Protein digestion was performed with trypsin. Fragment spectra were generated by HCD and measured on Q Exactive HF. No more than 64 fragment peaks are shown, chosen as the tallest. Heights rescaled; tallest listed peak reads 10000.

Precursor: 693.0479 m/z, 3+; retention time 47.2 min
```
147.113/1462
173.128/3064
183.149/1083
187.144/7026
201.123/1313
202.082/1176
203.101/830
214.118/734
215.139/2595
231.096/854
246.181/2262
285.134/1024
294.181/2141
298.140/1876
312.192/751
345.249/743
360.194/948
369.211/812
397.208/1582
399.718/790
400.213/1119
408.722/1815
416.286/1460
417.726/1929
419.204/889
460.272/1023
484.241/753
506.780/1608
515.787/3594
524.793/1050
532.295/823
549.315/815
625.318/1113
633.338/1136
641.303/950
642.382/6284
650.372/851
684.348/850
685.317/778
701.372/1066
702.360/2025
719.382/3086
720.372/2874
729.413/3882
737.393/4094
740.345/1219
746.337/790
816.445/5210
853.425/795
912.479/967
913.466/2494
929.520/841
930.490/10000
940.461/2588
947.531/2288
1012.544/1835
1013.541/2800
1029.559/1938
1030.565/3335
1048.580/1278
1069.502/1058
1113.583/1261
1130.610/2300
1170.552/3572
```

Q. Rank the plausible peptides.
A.
  QGIHLTSPITVNSSPEAVVK | 99%

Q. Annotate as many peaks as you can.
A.
y1 147.113
y3^2 173.128
int. LT-CO 187.144
int. TV 201.123
int. NS 202.082
int. VN 214.118
int. LT 215.139
y2 246.181
int. PIT-H2O 294.181
int. PEA 298.140
int. PIT 312.192
y3 345.249
b7-H2O^2 360.194
int. PEAV 397.208
y8-H2O^2 399.718
y8-NH3^2 400.213
y8^2 408.722
y4 416.286
b8^2 417.726
b4-NH3 419.204
b10-H2O^2 515.787
b10^2 524.793
b5 549.315
b6-NH3 633.338
y6 642.382
b7-H2O 719.382
b7-NH3 720.372
y7 729.413
b7 737.393
y8 816.445
y9-H2O 912.479
y9-NH3 913.466
b9-H2O 929.520
y9 930.490
b9 947.531
y10 1029.559
b10-H2O 1030.565
b10 1048.580
y11-NH3 1113.583
y11 1130.610

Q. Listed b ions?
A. b5, b7, b8, b9 and b10.

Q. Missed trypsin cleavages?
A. Zero.

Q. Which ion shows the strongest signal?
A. The peak at m/z 930.490 is y9: the last 9 residues (NSSPEAVVK), charge 1+.